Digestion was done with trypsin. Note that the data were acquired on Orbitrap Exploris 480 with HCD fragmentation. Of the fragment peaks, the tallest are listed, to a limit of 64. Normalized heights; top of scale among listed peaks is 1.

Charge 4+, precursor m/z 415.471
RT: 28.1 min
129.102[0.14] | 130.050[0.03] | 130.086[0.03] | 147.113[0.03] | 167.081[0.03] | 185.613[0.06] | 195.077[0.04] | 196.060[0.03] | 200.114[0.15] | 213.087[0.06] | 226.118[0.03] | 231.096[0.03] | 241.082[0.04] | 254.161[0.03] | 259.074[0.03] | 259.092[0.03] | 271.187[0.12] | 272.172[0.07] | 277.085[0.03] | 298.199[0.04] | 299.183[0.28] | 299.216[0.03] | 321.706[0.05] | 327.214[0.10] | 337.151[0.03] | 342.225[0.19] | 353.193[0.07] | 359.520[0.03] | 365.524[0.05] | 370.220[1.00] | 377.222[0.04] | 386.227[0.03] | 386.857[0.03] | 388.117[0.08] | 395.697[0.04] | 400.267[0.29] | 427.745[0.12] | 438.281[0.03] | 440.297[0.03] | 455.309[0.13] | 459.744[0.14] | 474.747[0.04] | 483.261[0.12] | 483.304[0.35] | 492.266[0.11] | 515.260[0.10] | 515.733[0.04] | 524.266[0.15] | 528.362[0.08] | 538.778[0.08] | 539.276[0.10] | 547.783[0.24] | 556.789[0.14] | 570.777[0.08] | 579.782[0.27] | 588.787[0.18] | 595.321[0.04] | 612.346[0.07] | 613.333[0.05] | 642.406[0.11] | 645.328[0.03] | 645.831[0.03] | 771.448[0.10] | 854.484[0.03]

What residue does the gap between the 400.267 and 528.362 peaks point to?
Measured gap 128.095 versus residue mass 128.095: a match to lysine (K).

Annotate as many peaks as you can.
- 147.113: y1+
- 400.267: y3+
- 528.362: y4+
- 642.406: y5+
- 321.706: y5++
- 771.448: y6+
- 386.227: y6++
- 459.744: y7++
- 524.266: y8++
- 588.787: y9++
- 645.328: y10++
- 200.114: b1+
- 299.183: b2+
- 370.220: b3+
- 185.613: b3++
- 483.304: b4+
- 612.346: b5+
- 129.102: y1-H2O+
- 130.086: y1-NH3+
- 377.222: y6-H2O++
- 854.484: y7-CH4SO+
- 427.745: y7-CH4SO++
- 492.266: y8-CH4SO++
- 515.260: y8-H2O++
- 556.789: y9-CH4SO++
- 579.782: y9-H2O++
- 613.333: y10-CH4SO++
- 353.193: b3-NH3+
- 595.321: b5-NH3+
- 271.187: a2+
- 342.225: a3+
- 455.309: a4+
- 231.096: internal EE-CO
- 241.082: internal EE-H2O
- 254.161: internal PR
- 259.074: internal EM[+15.9949]-H2O
- 259.092: internal EE
- 277.085: internal EM[+15.9949]
- 645.831: y10++ isotope

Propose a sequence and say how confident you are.
1) [+43.0058]-RVALEEM[+15.9949]ENKPRK, fairly high, 85%

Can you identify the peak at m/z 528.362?
At m/z 528.362 the ion is y4+, which denotes the last 4 residues (KPRK), charge 1+.

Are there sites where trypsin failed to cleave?
The count is 2, after R1 and R12.

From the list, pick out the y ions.
y1, y3, y4, y5, y6, y7, y8, y9 and y10.

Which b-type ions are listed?
b1, b2, b3, b4 and b5.